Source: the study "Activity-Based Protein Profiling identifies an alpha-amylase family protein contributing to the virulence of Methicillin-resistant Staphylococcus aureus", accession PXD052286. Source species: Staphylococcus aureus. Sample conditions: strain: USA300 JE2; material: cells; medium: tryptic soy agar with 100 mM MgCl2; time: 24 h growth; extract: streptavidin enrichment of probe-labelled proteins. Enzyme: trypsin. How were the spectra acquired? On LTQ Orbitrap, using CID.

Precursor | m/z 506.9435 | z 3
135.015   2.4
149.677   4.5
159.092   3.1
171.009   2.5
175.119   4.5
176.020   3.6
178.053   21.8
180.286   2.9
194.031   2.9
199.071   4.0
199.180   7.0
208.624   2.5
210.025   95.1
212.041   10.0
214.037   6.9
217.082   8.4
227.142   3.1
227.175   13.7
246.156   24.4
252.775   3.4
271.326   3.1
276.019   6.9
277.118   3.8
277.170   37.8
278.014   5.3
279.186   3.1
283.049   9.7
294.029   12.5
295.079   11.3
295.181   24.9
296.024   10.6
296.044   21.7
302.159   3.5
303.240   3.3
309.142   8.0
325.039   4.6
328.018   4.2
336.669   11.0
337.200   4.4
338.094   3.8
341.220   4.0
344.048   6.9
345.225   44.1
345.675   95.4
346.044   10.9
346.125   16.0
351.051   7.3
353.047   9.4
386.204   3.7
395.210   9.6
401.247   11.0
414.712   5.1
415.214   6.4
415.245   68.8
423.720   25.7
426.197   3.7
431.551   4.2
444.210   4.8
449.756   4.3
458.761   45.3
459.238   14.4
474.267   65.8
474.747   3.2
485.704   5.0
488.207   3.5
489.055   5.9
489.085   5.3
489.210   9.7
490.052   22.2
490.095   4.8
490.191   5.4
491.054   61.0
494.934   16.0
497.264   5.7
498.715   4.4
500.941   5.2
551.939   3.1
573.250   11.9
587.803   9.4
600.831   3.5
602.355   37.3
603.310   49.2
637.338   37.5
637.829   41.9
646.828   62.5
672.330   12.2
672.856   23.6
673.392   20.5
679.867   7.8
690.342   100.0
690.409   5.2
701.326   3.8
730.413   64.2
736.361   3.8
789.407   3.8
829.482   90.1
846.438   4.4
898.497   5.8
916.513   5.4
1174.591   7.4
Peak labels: 175.12: y1, 199.07: internal-SE-H2O, 199.18: a2, 217.08: internal-SE, 227.18: b2, 246.16: y2, 277.12: internal-FE, 302.16: y5^2, 336.67: y6-H2O^2, 345.23: y3, 345.68: y6^2, 346.13: internal-SEE, 386.20: y7-H2O^2, 395.21: y7^2, 414.71: y8-H2O^2, 423.72: y8^2, 431.55: y12^3, 459.24: y9^2, 474.27: y4, 500.94: p-H2O^3, 602.36: b5, 603.31: y5, 637.83: y12-H2O^2, 646.83: y12^2, 672.33: y6-H2O, 673.39: b6, 690.34: y6, 730.41: b7, 789.41: y7, 829.48: b8, 846.44: y8, 898.50: b9-H2O, 916.51: b9, 1174.59: b11
Possible peptides:
1. ILFEVAGVSEEVAR [confident, 99%]
Mods: none | Formula: C68H111N17O22 | Monoisotopic mass: 1517.8090 Da | Intensity explained: 53% | Bonds covered: 10 of 13 | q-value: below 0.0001 | Species: Staphylococcus aureus | Stretches of unproven order: F3-V5